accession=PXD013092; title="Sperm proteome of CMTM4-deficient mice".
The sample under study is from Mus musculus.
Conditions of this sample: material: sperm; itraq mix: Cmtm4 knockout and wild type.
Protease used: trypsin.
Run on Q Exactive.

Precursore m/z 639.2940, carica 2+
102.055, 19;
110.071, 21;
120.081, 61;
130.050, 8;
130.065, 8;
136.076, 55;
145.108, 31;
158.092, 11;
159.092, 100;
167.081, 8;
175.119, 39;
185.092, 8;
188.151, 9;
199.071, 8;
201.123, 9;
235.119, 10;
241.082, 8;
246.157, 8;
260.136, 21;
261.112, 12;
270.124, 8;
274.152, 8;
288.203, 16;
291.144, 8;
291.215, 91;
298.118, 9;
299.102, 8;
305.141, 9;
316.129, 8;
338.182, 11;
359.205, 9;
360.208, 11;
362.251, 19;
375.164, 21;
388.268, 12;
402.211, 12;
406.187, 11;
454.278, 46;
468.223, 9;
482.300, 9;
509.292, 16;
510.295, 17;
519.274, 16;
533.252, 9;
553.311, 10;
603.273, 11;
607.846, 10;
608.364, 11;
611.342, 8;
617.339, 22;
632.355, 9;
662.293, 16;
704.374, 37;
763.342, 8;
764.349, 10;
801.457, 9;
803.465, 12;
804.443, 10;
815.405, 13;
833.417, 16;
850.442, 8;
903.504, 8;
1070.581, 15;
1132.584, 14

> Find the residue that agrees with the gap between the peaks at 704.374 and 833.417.
Delta = 129.043; match: glutamate (E) (residue mass 129.043).

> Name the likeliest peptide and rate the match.
(ac)-SEWESYYK(itraq4) (confidence 99%)

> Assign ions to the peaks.
291.215 is y1 | 454.278 is y2 | 617.339 is y3 | 704.374 is y4 | 833.417 is y5 | 130.050 is b1 | 815.405 is y5-H2O | 241.082 is b2-H2O | 102.055 is a1 | 136.076 is imm. Y | 159.092 is imm. W | 145.108 is intact tag

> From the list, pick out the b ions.
b1.

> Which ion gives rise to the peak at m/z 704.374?
mz=704.374; ion=y4; description=the last 4 residues (SYYK), charge 1+